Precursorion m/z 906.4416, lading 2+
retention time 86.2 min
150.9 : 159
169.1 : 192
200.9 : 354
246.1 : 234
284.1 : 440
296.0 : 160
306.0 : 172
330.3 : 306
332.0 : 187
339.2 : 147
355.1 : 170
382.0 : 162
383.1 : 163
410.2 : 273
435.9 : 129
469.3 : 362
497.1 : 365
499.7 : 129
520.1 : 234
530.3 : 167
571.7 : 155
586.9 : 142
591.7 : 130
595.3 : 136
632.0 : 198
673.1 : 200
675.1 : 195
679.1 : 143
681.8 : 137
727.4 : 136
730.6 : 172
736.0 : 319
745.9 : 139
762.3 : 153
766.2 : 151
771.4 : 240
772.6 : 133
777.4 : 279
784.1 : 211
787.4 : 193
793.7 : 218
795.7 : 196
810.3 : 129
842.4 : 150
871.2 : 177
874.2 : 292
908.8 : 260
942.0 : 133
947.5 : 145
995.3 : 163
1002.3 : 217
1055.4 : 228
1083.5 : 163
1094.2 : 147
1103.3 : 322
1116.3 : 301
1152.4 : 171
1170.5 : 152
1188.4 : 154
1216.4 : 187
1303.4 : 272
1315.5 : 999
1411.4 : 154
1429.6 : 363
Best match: SPVVNPDTGDENLIDAR
P(correct): 90%
Modifications: none; From protein: 2-oxoglutarate-dependent dioxygenase (phy, Q0K6Q2); Residues whose order the peaks leave open: S1-V3, P6-D7, G9-D15, A16-R17
Fragment assignments:
| m/z | ion |
|---|---|
| 246.1 | y2+ |
| 284.1 | b3+ |
| 355.1 | a4+ |
| 383.1 | b4+ |
| 469.3 | a5+ |
| 497.1 | b5+ |
| 810.3 | b8+ |
| 1002.3 | y9+ |
| 1103.3 | y10+ |
| 1315.5 | y12+ |
| 1411.4 | y13-H2O+ |
| 1429.6 | y13+ |

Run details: The sample was sourced from Cupriavidus necator H16. Experimental condition: strain: H16 (ATCC 17699); material: cell pellet; medium: defined minimal medium DSM 55 modified. Peptides were produced with trypsin as the protease. Instrument for these spectra: Orbitrap Fusion Lumos. Low-resolution MS/MS; allow 0.5 m/z on fragment masses.